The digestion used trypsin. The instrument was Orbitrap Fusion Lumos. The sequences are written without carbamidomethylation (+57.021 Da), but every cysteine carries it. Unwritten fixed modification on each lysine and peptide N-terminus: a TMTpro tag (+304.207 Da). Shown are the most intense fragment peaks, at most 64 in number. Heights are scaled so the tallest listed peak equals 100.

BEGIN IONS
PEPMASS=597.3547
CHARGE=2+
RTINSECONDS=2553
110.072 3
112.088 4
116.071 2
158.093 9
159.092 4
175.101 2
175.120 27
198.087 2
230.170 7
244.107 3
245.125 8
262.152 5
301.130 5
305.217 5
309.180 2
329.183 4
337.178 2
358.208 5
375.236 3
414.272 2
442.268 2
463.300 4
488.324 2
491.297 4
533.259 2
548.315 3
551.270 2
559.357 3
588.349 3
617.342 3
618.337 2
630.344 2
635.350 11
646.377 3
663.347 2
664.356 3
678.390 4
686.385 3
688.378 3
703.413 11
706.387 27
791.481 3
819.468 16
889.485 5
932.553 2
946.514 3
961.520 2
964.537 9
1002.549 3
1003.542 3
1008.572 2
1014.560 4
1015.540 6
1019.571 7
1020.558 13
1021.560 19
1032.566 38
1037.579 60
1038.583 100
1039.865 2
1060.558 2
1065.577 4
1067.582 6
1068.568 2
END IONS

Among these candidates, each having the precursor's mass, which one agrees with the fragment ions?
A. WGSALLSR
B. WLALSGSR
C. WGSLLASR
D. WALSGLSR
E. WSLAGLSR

A: WGSALLSR.

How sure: 99%
Peak labels: y1 175.120 | y2 262.152 | y3 375.236 | y4 488.324 | y5 559.357 | y7 703.413 | b1 491.297 | b2 548.315 | b3 635.350 | b4 706.387 | b5 819.468 | b6 932.553 | y1-17 158.093 | y2-17 245.125 | y3-17 358.208 | y7-17 686.385 | b3-18 617.342 | b4-18 688.378 | a1 463.300 | a4 678.390 | a5 791.481 | precursor-18(2+) 588.349 | internal GSAL 329.183 | Imm-R-17 112.088 | Imm-W 159.092 | tag ion 305.217